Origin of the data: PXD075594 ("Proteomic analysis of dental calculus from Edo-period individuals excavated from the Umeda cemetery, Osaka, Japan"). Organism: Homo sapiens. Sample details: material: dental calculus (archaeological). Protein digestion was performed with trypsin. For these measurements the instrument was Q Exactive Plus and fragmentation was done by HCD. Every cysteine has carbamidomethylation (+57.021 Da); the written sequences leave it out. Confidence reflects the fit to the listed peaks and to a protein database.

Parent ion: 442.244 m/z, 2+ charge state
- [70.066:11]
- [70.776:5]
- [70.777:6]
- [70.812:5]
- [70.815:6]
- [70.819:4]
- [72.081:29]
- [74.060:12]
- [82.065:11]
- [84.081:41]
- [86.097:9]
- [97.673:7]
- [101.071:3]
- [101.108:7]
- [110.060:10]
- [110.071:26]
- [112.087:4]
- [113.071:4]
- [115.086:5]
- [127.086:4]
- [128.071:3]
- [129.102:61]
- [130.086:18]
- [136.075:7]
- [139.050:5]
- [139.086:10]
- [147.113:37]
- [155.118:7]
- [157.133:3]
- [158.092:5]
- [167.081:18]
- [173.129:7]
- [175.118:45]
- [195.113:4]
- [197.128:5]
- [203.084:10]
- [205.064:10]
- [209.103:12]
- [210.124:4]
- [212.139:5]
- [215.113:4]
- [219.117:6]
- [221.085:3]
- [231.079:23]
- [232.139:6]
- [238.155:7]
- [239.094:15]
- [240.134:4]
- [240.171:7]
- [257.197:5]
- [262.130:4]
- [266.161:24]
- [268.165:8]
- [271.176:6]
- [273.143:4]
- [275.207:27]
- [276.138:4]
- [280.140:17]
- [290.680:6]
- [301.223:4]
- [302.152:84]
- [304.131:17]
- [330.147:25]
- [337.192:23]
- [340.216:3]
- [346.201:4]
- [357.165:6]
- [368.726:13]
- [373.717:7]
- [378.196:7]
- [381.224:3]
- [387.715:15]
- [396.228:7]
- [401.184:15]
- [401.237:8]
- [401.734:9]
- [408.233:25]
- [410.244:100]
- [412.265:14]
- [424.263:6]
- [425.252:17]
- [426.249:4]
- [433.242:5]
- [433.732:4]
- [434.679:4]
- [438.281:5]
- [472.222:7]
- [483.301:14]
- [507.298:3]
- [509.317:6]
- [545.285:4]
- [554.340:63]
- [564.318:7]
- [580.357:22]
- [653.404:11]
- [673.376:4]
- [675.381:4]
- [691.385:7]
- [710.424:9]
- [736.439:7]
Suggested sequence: no confident match
Precursor neutral mass: 882.473 Da